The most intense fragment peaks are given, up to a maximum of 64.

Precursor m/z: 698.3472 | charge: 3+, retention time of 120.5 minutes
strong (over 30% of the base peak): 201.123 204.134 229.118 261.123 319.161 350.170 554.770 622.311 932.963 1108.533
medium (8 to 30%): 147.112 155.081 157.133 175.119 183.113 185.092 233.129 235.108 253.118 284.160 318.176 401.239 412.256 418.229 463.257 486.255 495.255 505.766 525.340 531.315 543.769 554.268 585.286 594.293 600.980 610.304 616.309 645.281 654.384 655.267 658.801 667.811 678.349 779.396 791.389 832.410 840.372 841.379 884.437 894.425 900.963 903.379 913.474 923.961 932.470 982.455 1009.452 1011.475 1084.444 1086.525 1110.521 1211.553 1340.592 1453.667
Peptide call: LDPSVKIETTDDTM[Oxidation]LVN[Deamidated]GK (confidence 99%)
Modifications: oxidation on M14 and deamidation on N17
Monoisotopic mass: 2092.0246 Da
Precursor error: -2.3 ppm
Bond coverage: 15 of 18
Residues whose order the peaks leave open: L1-D2, S4-V5
Interpreted peaks: y3 at 319.161, y17 2+ at 932.963, y17 3+ at 622.311, a2 at 201.123, b2 at 229.118, y2 at 204.134, y4 at 418.229, y8 at 894.425, y9 at 1009.452, y6 at 678.349, y17-CH4SO 2+ at 900.963, y5 at 531.315, int PSVKIE at 654.384, y7 at 779.396, int PSVKI at 525.340, y16 2+ at 884.437, int PSVK at 412.256, y12 at 1340.592, y17-H2O 2+ at 923.961, y13 at 1453.667, y1 at 147.112, y14 2+ at 791.389, y11 at 1211.553, int PSV at 284.160, y15-NH3 2+ at 832.410

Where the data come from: Protein digestion was performed with trypsin. Fragmentation by HCD; spectra measured on Q Exactive.